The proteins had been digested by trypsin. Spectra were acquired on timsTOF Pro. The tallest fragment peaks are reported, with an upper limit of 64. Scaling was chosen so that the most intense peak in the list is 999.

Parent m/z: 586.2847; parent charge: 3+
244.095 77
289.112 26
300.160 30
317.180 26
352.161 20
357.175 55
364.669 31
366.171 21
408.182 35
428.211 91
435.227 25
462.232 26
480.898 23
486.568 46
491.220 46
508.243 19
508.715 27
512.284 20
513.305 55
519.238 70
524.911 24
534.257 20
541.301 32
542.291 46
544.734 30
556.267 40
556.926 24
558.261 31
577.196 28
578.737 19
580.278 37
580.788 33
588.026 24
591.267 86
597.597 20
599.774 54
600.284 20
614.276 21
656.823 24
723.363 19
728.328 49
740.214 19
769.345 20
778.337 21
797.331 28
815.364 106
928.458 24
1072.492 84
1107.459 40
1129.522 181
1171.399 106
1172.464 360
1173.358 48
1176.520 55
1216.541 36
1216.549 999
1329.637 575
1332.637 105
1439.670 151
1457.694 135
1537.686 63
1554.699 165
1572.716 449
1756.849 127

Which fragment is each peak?
mz,ion
462.23,y4
591.27,y5
728.33,y6
364.67,y6++
815.36,y7
408.18,y7++
928.46,y8
508.24,y9++
1072.49,y10
1129.52,y11
1216.55,y12
1329.64,y13
1457.69,y14
486.57,y14+++
1572.72,y15
524.91,y15+++
300.16,b3
428.21,b4
541.30,b5
556.27,y11-H2O++
599.77,y12-H2O++
656.82,y13-NH3++
1439.67,y14-H2O
1554.70,y15-H2O
513.31,a5
580.28,precursor-H2O+++
1756.85,precursor
289.11,int(SGGS)
357.18,int(LDQ)

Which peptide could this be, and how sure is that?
{"ALDQISGGSISHEEGTR": "99%"}